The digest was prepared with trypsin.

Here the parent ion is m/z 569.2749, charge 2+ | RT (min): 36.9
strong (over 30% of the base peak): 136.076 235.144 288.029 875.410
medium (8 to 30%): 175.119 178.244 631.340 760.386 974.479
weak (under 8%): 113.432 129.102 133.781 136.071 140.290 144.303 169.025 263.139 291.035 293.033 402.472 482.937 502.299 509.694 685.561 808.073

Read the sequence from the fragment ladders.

Precursor neutral mass is 1136.535 Da (m/z 569.2749, charge state 2+).

y series, reading in from the C-terminus, initial value water plus a proton (19.018):
y1 175.119: +156.101 = R
y(n) 502.299: +327.180 = an unassigned stretch
y(n) 631.340: +129.041 = E
y(n) 760.386: +129.046 = E
y(n) 875.410: +115.024 = D
y(n) 974.479: +99.069 = V
From the final y ion to the whole peptide (MH+): 163.06 = Y

The steps fix YVDEE[327.180 Da]R, where a mass stands for residues that they leave open.

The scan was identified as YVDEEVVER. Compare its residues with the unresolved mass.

- VVE: calculated 327.179, observed 327.180
The whole peptide comes to 1136.535 Da, against 1136.535 measured.

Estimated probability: 0.99
Fragment matches: 875.41 = y7; 235.14 = a2; 136.08 = immonium Y; 974.48 = y8; 631.34 = y5; 760.39 = y6; 175.12 = y1; 263.14 = b2; 502.30 = y4